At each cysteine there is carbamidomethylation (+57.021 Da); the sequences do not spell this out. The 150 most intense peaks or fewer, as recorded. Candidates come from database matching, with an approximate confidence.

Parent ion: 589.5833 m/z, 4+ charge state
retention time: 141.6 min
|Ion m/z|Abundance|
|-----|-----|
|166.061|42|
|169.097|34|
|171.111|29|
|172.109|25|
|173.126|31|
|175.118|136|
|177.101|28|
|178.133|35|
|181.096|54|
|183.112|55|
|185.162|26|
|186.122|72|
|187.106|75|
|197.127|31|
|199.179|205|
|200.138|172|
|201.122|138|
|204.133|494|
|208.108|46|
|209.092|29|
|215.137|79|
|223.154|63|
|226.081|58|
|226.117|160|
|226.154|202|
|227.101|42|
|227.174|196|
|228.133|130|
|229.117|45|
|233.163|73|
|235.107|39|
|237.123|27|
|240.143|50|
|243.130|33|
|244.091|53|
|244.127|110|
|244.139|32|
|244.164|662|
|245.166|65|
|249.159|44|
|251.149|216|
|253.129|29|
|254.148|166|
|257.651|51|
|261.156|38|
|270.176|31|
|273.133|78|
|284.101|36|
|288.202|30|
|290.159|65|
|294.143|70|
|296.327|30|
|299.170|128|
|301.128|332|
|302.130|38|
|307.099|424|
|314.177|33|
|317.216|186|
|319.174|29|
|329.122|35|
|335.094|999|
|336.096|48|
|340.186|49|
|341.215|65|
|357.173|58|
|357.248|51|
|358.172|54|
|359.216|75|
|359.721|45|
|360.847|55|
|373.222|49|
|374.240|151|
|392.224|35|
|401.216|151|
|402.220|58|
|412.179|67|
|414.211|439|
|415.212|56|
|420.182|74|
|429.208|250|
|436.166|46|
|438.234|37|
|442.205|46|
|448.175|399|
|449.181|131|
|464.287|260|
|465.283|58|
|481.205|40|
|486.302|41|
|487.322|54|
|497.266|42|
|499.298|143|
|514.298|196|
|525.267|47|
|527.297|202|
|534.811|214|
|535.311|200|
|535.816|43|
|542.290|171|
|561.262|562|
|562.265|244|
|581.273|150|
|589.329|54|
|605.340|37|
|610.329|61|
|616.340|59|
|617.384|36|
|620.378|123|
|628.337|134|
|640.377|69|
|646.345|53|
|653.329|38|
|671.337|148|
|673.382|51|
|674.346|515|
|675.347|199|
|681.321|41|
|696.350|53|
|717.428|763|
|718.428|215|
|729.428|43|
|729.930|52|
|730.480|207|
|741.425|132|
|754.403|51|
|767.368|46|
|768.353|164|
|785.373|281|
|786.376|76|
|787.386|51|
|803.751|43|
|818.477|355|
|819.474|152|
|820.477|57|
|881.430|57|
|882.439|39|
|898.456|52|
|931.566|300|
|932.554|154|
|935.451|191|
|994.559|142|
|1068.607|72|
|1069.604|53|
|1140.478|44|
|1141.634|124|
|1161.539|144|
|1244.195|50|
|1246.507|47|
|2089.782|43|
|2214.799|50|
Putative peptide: DKNALQ[Deamidated]NIILYHLTPGVFIGK
Probability: 0.95
Not ruled out: DKNALQN[Deamidated]IILYHLTPGVFIGK, probability 0.05
Positional isomers that this scan does not fully resolve.
Modified residues: deamidation on Q6; Chemical formula: C110H175N27O30; Calculated mass: 2354.2998 Da; Intensity explained: 40%; Backbone bonds with an ion: 15 of 20; Taxon: Homo sapiens
Matched peaks (best match):
186.122  y2-18
187.106  y2-17
204.133  y2
226.117  b2-18
227.101  b2-17
244.127  b2
254.148  internal PGV
299.170  internal NAL
317.216  y3
341.215  internal NII
357.173  internal LQ[Deamidated]N
359.216  y7(2+)
359.721  y7(2+) M+1
401.216  internal PGVF
402.220  internal PGVF M+1
412.179  b4-17
414.211  internal LYH
415.212  internal LYH M+1
429.208  b4
464.287  y4
497.266  b9-18(2+)
514.298  a5
525.267  b5-17
527.297  internal ILYH
534.811  y10(2+)
535.311  y10(2+) M+1
535.816  y10(2+) M+2
542.290  b5
605.340  y16(3+)
616.340  y11(2+)
620.378  y6
653.329  b6-18
671.337  b6
717.428  y7
718.428  y7 M+1
729.428  y13(2+)
729.930  y13(2+) M+1
767.368  b7-18
768.353  b7-17
785.373  b7
786.376  b7 M+1
787.386  b7 M+2
818.477  y8
819.474  y8 M+1
820.477  y8 M+2
881.430  b8-17
882.439  b8-17 M+1
898.456  b8
931.566  y9
1068.607  y10
1069.604  y10 M+1

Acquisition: The sample was obtained from Homo sapiens. The sample: material: lymph node metastasis tissue; clinical group: metastatic melanoma; extract: tryptic peptides, SCX fractionated; method: nano-LC C18, Q Exactive top10 DDA; fraction: SCX fraction 500 mM KCl. The digest was prepared with trypsin. The fragments were produced by HCD.